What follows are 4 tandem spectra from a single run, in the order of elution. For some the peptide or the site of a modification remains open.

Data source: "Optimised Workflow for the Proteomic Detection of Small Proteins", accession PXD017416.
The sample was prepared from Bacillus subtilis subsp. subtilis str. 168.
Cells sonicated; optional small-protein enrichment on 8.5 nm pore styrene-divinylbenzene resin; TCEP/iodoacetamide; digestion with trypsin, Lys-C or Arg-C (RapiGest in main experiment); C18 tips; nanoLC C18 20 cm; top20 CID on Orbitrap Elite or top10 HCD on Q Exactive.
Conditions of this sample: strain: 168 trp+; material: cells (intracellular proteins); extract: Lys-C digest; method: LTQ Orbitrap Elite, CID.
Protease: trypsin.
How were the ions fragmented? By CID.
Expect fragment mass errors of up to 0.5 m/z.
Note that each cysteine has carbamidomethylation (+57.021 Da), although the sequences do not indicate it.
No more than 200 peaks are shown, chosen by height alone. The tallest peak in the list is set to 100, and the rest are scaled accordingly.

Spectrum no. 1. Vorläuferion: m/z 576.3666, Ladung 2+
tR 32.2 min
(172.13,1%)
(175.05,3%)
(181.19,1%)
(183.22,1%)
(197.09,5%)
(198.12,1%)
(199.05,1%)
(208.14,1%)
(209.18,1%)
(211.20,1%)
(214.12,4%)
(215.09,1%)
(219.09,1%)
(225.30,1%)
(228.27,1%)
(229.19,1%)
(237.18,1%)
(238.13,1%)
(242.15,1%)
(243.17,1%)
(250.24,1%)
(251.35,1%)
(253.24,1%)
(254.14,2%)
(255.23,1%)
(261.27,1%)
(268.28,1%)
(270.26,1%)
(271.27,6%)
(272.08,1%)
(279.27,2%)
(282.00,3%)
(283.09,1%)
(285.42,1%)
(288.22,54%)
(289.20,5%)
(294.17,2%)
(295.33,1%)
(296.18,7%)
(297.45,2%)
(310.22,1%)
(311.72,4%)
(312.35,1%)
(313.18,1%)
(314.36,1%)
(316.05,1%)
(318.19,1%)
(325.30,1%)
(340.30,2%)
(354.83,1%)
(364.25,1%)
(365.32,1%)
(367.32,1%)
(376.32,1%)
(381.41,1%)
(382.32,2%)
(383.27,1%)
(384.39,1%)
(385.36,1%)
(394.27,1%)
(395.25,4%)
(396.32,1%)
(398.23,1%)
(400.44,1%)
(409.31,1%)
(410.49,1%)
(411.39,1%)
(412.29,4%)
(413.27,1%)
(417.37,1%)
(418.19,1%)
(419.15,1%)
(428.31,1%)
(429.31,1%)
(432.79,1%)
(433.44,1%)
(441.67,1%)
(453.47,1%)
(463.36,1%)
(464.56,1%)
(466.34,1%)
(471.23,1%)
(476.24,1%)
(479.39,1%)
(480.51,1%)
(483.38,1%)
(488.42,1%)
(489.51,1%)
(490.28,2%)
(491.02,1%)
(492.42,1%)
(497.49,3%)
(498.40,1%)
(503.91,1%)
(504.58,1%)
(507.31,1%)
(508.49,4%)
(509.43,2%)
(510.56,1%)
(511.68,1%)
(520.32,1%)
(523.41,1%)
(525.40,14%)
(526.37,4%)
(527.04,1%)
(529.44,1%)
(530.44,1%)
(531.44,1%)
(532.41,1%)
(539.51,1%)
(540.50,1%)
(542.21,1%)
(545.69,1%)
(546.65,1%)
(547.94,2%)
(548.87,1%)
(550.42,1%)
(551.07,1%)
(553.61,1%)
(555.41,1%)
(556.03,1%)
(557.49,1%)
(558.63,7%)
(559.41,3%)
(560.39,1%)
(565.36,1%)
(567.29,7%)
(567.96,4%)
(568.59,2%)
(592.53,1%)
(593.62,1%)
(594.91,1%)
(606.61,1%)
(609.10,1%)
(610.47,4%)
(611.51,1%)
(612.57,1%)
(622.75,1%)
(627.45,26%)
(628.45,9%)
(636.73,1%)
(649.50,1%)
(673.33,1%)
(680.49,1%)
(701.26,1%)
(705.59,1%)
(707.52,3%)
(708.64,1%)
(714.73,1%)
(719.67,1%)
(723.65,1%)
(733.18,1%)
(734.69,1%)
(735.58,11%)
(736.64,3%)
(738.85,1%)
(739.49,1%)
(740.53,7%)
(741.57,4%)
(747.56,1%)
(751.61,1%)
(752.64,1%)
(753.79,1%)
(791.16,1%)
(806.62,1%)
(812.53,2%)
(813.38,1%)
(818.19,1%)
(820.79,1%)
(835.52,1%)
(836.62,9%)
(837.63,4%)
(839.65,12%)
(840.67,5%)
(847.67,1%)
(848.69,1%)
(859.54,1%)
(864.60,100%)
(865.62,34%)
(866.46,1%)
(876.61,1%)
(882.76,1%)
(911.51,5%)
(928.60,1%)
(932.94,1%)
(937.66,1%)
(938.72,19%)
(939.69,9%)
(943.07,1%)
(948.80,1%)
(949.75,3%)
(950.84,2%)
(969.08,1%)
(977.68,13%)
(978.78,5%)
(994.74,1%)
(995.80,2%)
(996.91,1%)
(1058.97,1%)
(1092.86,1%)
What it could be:
1. GRVVIPIELR (99%)
Peak identities: 175.05 y1; 197.09 b2-NH3; 214.12 b2; 271.27 y2-NH3; 288.22 y2; 296.18 b3-NH3; 395.25 b4-NH3; 396.32 b4-NH3 M+1; 412.29 b4; 413.27 b4 M+1; 497.49 a5; 508.49 b5-NH3; 509.43 b5-NH3 M+1; 525.40 b5; 526.37 b5 M+1; 547.94 y9++; 610.47 y5-NH3; 611.51 y5-NH3 M+1; 627.45 y5; 628.45 y5 M+1; 707.52 a7; 735.58 b7; 736.64 b7 M+1; 740.53 y6; 741.57 y6 M+1; 836.62 a8; 839.65 y7; 840.67 y7 M+1; 864.60 b8; 865.62 b8 M+1; 938.72 y8; 939.69 y8 M+1; 949.75 a9; 977.68 b9; 978.78 b9 M+1

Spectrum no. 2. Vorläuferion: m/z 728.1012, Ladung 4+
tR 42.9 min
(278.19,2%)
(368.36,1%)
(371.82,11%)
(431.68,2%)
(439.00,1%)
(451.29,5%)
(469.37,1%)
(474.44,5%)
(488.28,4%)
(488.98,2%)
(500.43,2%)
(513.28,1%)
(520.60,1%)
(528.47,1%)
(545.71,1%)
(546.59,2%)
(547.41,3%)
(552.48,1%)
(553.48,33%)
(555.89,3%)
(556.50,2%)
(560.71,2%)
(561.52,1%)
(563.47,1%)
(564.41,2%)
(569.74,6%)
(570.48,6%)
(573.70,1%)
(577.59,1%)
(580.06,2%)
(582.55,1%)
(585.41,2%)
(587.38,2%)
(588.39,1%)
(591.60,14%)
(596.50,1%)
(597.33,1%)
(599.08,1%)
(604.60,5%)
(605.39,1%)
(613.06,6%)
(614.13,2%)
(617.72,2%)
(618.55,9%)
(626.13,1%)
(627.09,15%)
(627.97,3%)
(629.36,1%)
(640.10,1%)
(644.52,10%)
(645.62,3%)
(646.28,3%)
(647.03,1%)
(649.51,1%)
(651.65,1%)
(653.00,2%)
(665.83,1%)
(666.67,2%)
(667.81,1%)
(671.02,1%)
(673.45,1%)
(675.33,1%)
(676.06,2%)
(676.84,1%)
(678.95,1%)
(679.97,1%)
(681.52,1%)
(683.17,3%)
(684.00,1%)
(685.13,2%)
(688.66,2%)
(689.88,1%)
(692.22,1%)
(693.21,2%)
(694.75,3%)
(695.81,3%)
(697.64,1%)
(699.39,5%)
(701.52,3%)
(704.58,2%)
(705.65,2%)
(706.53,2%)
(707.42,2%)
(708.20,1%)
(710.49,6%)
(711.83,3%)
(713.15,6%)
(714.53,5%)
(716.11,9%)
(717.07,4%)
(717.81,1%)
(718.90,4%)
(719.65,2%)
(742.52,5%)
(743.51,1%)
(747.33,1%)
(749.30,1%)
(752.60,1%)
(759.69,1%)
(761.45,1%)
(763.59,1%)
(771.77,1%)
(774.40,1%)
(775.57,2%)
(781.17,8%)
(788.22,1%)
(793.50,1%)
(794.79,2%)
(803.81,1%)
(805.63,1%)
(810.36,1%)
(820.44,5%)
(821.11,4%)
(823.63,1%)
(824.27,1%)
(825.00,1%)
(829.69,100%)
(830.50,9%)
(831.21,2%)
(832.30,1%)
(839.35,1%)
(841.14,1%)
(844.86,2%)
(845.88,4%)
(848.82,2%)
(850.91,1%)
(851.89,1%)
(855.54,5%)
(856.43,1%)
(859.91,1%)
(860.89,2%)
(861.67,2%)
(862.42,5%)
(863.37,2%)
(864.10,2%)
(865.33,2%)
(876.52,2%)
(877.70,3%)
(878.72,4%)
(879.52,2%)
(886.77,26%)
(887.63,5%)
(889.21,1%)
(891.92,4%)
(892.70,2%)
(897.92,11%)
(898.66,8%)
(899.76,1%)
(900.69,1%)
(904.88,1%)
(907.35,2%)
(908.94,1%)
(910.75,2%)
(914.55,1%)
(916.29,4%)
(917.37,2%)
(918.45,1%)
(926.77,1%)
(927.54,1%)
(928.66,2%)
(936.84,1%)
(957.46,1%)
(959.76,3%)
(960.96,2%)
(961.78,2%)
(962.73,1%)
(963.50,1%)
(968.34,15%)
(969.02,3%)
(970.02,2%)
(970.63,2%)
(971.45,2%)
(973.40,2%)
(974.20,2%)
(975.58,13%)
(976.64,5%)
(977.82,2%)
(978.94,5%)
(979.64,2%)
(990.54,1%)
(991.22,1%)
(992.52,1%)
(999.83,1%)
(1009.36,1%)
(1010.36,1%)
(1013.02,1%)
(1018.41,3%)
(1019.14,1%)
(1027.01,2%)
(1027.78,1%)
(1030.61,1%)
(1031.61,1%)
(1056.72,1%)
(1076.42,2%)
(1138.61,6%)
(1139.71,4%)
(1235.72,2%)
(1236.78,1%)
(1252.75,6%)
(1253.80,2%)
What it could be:
1. VARFICDIYNPDGTPFEGDPRN[Deamidated]NLK (50%)
2. VARFICDIYNPDGTPFEGDPRNN[Deamidated]LK (45%)
Peak identities (best match): 371.82 y6++; 474.44 b4; 553.48 y15+++; 587.38 b5; 591.60 y16+++; 627.09 b10++; 644.52 y11++; 716.11 y19-H2O+++ or y19-NH3+++; 742.52 y6; 743.51 y6 M+1; 781.17 y14++; 829.69 y15++; 862.42 b7; 863.37 b7 M+1; 886.77 y16++; 968.34 y17++; 975.58 b8; 976.64 b8 M+1; 1138.61 b9; 1139.71 b9 M+1; 1252.75 b10; 1253.80 b10 M+1

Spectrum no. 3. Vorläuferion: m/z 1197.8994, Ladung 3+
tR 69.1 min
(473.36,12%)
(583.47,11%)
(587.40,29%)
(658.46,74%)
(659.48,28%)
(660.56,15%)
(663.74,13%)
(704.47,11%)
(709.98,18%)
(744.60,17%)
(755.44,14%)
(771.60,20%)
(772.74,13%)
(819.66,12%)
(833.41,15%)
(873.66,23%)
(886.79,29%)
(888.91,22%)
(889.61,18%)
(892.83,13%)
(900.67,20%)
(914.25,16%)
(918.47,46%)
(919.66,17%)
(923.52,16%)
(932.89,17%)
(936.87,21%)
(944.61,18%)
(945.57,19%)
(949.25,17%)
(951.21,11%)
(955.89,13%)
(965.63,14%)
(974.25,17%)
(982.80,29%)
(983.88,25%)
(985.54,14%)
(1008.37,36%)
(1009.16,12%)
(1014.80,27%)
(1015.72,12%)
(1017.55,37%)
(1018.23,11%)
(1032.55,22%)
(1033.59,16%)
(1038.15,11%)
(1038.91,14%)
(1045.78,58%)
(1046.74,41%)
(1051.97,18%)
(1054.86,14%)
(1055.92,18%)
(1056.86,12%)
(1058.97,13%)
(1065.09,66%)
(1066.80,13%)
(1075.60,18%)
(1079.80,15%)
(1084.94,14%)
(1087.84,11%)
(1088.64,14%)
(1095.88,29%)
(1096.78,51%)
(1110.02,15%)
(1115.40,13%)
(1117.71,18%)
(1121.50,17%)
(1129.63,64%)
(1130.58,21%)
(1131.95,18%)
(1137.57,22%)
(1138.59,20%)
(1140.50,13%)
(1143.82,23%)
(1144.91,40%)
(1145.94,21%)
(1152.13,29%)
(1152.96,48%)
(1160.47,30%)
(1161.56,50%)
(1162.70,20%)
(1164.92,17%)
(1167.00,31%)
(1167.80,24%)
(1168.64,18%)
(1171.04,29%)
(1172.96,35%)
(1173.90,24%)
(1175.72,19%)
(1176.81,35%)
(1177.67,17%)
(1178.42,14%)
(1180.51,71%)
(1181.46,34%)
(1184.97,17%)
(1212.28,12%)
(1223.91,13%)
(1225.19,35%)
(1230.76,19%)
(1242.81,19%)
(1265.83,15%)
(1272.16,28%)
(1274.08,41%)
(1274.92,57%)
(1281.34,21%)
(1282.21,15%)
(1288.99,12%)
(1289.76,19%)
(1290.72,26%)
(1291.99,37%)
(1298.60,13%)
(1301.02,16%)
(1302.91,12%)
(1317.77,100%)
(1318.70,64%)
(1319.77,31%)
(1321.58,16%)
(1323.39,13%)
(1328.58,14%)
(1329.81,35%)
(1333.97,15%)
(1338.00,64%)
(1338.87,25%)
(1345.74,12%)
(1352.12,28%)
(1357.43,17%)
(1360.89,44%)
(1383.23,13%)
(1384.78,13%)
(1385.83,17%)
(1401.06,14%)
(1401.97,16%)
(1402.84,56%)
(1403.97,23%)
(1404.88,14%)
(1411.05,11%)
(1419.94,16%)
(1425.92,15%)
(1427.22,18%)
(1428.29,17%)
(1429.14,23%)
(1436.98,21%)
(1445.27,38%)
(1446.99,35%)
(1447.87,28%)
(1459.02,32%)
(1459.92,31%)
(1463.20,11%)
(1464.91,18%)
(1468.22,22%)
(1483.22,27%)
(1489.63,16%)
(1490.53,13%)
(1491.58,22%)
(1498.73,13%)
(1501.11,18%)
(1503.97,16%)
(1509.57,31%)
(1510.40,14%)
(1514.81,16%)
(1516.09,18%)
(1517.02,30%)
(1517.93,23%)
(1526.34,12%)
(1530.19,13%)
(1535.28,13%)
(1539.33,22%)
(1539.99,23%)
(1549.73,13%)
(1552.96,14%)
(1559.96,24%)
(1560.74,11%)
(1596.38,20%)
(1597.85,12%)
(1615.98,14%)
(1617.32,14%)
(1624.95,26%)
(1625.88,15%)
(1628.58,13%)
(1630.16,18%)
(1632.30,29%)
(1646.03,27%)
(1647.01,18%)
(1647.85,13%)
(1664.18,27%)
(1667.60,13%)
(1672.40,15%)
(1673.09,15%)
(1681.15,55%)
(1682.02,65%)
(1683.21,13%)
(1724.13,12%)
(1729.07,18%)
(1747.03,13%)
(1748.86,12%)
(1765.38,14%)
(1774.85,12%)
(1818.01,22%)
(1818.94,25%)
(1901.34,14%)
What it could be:
1. M[Oxidation]SDLLQDVNQ[Deamidated]QLDQTANTLESTDQDIANQIRG (20%)
2. M[Oxidation]SDLLQDVNQQLDQTANTLESTDQDIANQIRG at M+1 (20%)
3. M[Oxidation]SDLLQDVNQQLDQTAN[Deamidated]TLESTDQDIANQIRG (15%)
4. M[Oxidation]SDLLQDVNQQ[Deamidated]LDQTANTLESTDQDIANQIRG (15%)
Peak identities (best match): 473.36 y4; 587.40 y5; 658.46 y6; 659.48 y6 M+1; 704.47 b6; 771.60 y7; 772.74 y7 M+1; 918.47 b8; 919.66 b8 M+1; 923.52 y17++; 974.25 y18++; 1032.55 b9; 1033.59 b9 M+1; 1038.15 y19++; 1095.88 y20++; 1129.63 y10; 1130.58 y10 M+1; 1152.13 y21++; 1161.56 b10; 1162.70 b10 M+1; 1230.76 y11; 1289.76 b23++ or b11; 1317.77 y12; 1318.70 y12 M+1; 1338.00 y24++; 1681.15 b30++; 1774.85 y16

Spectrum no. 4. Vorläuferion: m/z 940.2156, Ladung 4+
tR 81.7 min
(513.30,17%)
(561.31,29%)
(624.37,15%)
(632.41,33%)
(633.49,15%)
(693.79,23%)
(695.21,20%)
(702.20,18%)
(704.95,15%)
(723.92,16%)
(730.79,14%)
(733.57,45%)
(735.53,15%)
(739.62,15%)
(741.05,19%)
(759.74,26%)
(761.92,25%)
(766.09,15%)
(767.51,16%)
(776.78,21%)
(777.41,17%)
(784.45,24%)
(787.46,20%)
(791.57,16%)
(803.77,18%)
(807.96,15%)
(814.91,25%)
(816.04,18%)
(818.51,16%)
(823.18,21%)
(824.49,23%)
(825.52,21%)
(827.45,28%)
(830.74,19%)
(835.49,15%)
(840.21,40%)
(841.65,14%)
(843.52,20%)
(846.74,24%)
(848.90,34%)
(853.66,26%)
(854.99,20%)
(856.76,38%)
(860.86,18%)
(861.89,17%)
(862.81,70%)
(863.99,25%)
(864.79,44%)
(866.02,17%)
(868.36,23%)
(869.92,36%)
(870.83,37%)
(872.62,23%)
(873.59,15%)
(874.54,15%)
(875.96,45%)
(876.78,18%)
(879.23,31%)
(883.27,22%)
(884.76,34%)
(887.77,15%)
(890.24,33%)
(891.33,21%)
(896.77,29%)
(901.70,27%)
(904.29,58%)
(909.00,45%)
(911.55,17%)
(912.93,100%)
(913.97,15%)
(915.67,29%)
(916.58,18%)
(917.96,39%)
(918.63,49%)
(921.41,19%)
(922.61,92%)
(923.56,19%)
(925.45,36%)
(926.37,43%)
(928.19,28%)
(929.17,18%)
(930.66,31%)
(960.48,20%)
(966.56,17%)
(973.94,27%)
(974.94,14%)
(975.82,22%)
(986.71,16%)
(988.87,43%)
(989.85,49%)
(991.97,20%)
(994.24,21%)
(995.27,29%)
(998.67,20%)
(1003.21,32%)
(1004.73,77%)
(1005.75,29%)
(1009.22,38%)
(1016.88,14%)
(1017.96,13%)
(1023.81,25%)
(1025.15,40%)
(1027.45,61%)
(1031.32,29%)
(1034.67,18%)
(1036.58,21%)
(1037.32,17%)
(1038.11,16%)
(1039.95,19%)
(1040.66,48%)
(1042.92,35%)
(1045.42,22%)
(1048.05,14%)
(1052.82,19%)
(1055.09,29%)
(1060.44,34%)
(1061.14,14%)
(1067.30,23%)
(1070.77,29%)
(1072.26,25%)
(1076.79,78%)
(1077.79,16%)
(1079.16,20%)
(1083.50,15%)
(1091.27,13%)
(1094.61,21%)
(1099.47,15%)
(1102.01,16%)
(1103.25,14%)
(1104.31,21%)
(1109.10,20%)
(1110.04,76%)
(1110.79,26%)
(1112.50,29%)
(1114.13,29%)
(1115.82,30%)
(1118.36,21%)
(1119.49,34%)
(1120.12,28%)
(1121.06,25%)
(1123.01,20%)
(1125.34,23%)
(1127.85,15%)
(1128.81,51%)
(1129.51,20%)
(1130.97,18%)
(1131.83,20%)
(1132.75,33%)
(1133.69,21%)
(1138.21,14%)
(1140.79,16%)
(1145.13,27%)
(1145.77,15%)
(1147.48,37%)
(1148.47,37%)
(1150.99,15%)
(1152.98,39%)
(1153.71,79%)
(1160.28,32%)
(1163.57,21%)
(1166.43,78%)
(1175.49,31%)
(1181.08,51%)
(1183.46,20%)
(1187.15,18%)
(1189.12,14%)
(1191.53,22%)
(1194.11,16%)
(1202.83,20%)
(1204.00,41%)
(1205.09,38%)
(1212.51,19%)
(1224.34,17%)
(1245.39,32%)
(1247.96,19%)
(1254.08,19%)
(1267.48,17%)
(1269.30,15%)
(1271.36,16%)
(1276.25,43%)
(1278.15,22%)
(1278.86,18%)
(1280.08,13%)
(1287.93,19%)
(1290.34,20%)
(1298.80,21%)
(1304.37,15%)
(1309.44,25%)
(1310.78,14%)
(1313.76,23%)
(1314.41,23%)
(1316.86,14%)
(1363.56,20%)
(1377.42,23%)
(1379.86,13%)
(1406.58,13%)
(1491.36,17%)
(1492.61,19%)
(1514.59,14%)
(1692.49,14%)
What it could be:
1. DGQTEM[Oxidation]VAVSGGFVEVRPDHVTILAQAAETAEGIDK at M+1 (80%)
Peak identities: 632.41 y6; 633.49 y6 M+1; 733.57 y7; 862.81 y8; 863.99 y8 M+1; 870.83 y24+++; 1004.73 y10; 1005.75 y10 M+1; 1034.67 b10; 1042.92 b30+++; 1132.75 y11; 1133.69 y11 M+1; 1204.00 y12; 1205.09 y12 M+1; 1316.86 y13; 1377.42 b26++